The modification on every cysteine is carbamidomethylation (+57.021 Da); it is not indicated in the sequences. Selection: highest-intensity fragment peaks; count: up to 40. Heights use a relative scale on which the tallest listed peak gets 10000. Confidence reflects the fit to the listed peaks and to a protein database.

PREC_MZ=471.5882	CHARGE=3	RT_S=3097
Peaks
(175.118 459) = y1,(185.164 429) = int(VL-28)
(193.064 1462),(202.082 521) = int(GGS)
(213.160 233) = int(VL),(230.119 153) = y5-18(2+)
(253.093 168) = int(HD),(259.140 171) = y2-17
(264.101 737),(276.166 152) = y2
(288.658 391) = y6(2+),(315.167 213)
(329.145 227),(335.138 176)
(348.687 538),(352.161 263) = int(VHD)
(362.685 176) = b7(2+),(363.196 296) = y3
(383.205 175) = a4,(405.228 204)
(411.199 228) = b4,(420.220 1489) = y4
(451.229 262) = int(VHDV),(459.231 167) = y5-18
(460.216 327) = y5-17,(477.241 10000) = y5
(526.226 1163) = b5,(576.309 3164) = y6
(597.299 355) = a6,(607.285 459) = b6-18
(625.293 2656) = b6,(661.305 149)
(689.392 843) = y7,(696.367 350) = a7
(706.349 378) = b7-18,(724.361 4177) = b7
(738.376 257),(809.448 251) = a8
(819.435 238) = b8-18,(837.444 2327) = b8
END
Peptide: SSVHDVVLVGGSTR
Confidence in the match: 99%
PTMs: none
Backbone bonds with an ion: 10 of 13
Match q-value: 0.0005
Observed mass: 1411.743 Da
Residues the ladder does not order: S1-H4

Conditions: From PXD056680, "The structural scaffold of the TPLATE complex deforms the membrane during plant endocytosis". The sample material stems from Arabidopsis thaliana. Proteins were proteolysed with trypsin.